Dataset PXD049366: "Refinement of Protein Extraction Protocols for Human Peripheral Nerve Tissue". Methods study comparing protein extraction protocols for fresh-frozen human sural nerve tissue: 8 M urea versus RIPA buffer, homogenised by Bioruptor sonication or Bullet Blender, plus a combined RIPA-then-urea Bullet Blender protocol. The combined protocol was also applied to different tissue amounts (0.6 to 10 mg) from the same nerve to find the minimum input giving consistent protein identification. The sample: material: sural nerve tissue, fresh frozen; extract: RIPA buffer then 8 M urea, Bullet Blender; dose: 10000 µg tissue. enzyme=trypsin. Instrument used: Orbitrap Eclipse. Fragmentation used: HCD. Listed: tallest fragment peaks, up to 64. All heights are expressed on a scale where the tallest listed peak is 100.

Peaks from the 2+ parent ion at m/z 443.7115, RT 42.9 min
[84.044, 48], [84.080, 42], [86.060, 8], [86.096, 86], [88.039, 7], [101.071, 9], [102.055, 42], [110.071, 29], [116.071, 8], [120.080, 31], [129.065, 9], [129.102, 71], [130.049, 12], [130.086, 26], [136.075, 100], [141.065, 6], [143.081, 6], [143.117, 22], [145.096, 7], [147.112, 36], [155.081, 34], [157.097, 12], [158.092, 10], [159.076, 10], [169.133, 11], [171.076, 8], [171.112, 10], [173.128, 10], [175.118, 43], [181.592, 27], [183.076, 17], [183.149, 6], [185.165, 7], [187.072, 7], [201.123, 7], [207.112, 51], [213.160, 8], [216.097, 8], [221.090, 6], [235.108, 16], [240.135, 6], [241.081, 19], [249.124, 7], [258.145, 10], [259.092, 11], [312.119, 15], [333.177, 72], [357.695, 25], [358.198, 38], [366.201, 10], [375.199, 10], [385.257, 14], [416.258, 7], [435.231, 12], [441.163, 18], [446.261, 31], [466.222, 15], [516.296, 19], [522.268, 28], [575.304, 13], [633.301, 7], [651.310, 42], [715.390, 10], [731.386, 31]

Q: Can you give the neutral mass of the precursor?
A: It comes to 885.408 Da, via (m/z − 1.00728) × 2.

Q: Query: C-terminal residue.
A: Lysine, i.e. K.

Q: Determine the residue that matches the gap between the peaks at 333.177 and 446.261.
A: Observed difference: 113.084. Matching residue: leucine or isoleucine (L/I). Residue mass: 113.084.

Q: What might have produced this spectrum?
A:
1. [Gln->pyro-Glu]-QAEEIGEK (confidence 0.99)

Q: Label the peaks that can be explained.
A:
m/z 86.096: immonium L/I
m/z 333.177: y3
m/z 129.102: y1-18
m/z 84.044: a1
m/z 102.055: immonium E
m/z 84.080: immonium K-17
m/z 147.112: y1
m/z 155.081: a2
m/z 446.261: y4
m/z 130.086: y1-17
m/z 441.163: b4
m/z 183.076: b2
m/z 312.119: b3
m/z 575.304: y5
m/z 258.145: y2-18
m/z 101.071: immonium Q

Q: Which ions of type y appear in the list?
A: y1, y3, y4 and y5.

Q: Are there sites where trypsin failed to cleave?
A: Zero missed sites.